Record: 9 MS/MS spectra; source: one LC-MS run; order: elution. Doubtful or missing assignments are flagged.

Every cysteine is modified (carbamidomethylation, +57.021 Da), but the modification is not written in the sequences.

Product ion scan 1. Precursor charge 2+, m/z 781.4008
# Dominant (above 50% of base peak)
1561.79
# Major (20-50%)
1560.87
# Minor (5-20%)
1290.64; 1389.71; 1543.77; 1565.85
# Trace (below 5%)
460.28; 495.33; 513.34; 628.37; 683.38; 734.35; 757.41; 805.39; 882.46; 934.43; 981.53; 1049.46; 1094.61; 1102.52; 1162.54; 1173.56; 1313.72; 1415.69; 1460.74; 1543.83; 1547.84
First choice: TAVKLDEACNALEK
Confidence in the match: confident
Precursor mass error: +3.4 ppm; Residues the ladder does not order: C9-N10, L12-E13
Marked peaks:
460.28 y4
495.33 b5-18
513.34 b5
628.37 b6
734.35 y6
757.41 b7
805.39 y7
934.43 y8
1049.46 y9
1102.52 b10
1162.54 y10
1173.56 b11
1290.64 y11
1389.71 y12
1415.69 b13
1460.74 y13
1561.79 prec

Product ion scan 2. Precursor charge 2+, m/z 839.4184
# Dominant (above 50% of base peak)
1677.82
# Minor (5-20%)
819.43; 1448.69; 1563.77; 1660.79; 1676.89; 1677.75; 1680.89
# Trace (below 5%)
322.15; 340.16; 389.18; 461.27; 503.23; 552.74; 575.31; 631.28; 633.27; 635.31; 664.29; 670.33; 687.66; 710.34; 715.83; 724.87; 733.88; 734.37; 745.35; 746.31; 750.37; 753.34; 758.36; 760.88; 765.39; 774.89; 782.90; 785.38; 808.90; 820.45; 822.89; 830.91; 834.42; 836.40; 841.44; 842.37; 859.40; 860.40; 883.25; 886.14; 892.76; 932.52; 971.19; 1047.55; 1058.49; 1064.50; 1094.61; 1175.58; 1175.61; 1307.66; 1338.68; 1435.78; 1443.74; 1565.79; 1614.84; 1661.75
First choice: NPQYQDLPFNKGEK
Confidence in the match: confident
Precursor mass error: +3.8 ppm; Residues the ladder does not order: P8-F9, K11-K14
Marked peaks:
322.15 b3-18
340.16 b3
461.27 y4
503.23 b4
575.31 y5
631.28 b5
724.87 y12-18^2
733.88 y12^2
734.37 y12^2 iso1
746.31 b6
819.43 y7
830.91 prec-17^2
842.37 b7-17
859.40 b7
860.40 b7 iso1
932.52 y8
1047.55 y9
1175.61 y10
1338.68 y11
1448.69 y12-18
1563.77 y13
1677.82 prec

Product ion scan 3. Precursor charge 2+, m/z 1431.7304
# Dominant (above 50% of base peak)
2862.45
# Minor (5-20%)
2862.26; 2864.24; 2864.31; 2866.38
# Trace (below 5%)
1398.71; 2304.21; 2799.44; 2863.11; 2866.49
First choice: NITDDKPFVNNM(+15.99)IVVGASTNKNDALR
Confidence in the match: possible
Marked peaks:
2304.21 y21
2862.45 prec

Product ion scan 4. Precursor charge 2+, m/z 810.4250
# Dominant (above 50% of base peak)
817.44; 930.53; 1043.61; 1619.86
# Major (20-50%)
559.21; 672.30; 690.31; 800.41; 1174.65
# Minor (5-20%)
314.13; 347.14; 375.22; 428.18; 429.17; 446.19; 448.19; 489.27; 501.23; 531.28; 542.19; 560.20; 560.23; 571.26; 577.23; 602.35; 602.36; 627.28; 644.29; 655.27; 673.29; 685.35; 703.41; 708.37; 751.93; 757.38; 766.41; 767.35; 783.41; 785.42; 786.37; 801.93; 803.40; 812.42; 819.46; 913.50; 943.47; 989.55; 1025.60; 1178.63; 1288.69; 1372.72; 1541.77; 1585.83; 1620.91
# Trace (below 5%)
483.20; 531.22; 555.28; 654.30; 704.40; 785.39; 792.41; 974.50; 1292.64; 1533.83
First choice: ETTNMLINTLNEVK
Confidence in the match: confident
Precursor mass error: +7.3 ppm; Residues the ladder does not order: E1-T3, E12-K14
Marked peaks:
314.13 b3-18
375.22 y3
428.18 b4-18
429.17 b4-17
446.19 b4
489.27 y4
559.21 b5-18
560.20 b5-17
577.23 b5
602.35 y5
672.30 b6-18
673.29 b6-17
690.31 b6
703.41 y6
785.39 b7-18
786.37 b7-17
800.41 y7-17
803.40 b7
817.44 y7
913.50 y8-17
930.53 y8
1025.60 y9-18
1043.61 y9
1174.65 y10
1288.69 y11
1372.72 y12-17
Likely also present: SKLSDTPAIFWLDK, charge 2, m/z 810.94; its peaks: b5 531.28, y5 708.37, y8 989.55, y13 1533.83

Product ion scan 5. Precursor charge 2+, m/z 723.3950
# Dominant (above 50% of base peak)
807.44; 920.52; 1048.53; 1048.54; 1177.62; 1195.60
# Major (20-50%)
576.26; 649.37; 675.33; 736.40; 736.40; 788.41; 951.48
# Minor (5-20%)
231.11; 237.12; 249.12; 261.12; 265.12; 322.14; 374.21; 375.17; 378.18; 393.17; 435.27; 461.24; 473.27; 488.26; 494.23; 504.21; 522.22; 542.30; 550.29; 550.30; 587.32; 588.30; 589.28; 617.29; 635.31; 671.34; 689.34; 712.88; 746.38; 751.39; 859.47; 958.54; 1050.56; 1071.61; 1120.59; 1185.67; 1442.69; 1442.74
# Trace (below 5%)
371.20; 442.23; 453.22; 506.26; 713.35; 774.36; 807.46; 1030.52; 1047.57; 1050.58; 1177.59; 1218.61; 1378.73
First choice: M(+15.99)INIVLFGPPGSGK
Confidence in the match: probable
Precursor mass error: +0.4 ppm; Residues the ladder does not order: M1-I2, F7-G8, P9-K14
Marked peaks:
261.12 b2
375.17 b3
488.26 b4
542.30 y6
587.32 b5
746.38 y8
859.47 y9
958.54 y10
1071.61 y11
1185.67 y12
Likely also present: FTFPYLVDEGQK, charge 2, m/z 722.37; its peaks: b2 249.12, y4 461.24, y5 576.26, y6 675.33, y7 788.41, y8 951.48, y9 1048.53, y10 1195.60

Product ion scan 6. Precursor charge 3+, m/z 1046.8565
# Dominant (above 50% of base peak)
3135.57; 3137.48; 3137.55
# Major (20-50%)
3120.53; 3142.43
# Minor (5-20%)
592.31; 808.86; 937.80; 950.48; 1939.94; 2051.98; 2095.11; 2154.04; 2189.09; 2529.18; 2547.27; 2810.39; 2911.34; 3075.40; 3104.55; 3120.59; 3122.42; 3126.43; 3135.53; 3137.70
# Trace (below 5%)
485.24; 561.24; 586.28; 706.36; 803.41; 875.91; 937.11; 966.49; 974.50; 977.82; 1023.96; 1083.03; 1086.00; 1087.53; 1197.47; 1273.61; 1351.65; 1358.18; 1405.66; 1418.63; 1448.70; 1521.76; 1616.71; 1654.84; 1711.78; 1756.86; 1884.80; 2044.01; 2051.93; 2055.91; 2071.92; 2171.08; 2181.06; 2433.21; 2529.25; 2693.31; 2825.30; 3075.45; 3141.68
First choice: EIGANTFLLKPFENVDGTNQPFNPANYK
Confidence in the match: probable
Precursor mass error: +0.6 ppm; Residues the ladder does not order: E1-I2, G3-N5, F7-K10, P11-Q20, P21-F22, P24-A25, N26-K28
Marked peaks:
485.24 b5
586.28 b6
592.31 y5
706.36 y6
950.48 y8
1358.18 b25^2
1448.70 y26^2
2044.01 b19-17
2051.93 y18
2171.08 b20-18
2189.09 b20
2433.21 b22
2529.25 b23-18
2547.27 b23

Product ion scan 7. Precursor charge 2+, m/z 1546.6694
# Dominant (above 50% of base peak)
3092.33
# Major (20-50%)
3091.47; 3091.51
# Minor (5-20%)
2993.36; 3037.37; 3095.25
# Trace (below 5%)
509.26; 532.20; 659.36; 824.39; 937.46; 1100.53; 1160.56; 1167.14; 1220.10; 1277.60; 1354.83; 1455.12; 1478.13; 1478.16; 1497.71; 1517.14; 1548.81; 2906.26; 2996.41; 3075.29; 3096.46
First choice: SVPLEDMSDDGDGEIMSDVYIDEAFQSK
Confidence in the match: possible
Marked peaks:
824.39 y7
937.46 y8
1100.53 y9
2906.26 y26
3092.33 prec

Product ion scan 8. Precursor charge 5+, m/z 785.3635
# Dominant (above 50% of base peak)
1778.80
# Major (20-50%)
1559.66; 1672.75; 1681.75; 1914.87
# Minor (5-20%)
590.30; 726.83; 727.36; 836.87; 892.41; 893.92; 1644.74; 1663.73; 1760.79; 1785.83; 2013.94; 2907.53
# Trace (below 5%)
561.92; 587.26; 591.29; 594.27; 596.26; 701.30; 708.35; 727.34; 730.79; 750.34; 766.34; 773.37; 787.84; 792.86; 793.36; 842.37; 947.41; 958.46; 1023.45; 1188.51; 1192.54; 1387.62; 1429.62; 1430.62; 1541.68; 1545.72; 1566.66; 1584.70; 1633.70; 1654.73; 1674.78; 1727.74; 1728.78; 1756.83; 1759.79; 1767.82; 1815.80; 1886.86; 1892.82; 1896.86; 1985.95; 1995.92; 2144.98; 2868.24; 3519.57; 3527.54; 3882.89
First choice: VSGYFNEHLHMDEILEVMPPMGGFNTSYHPTNMK
Confidence in the match: probable
Precursor mass error: +4.8 ppm; Residues the ladder does not order: V1-D12, M21-F24, N25-Y28, P30-K34
Marked peaks:
587.26 internal PPMGGF
590.30 y5
727.36 y6
836.87 b14^2
1192.54 y10
1430.62 b12
1559.66 b13
1584.70 y14
1644.74 a14
1654.73 b14-18
1663.73 y15-18
1672.75 b14
1681.75 y15
1760.79 y16-18
1767.82 b15-18
1778.80 y16
1785.83 b15
1892.82 y17-17
1896.86 b16-18
1914.87 b16
1985.95 a17
1995.92 b17-18
2013.94 b17
2144.98 b18

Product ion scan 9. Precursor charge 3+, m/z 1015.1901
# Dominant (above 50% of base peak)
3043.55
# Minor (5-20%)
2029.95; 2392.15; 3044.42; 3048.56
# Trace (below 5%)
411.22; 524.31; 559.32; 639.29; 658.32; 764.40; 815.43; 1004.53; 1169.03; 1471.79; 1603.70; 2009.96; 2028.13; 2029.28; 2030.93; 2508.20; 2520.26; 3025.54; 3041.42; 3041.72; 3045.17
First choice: (-17.03)-QSLVLKPETTFIMISGHADIDSAVSCLK
Confidence in the match: possible
Marked peaks:
411.22 b4
524.31 b5
658.32 y12^2
764.40 y7
1471.79 b13
2392.15 y22
2520.26 y23
3043.55 prec

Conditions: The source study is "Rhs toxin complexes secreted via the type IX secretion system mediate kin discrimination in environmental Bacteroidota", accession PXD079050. Species of origin: Chryseobacterium nematophagum. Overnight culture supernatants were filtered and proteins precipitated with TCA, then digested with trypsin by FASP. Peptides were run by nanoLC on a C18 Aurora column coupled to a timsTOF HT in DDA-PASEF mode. Sample details: material: culture supernatant (secreted proteins); time: overnight culture; extract: TCA precipitation. Protein digestion was performed with trypsin. Mass spectrometer used: timsTOF HT.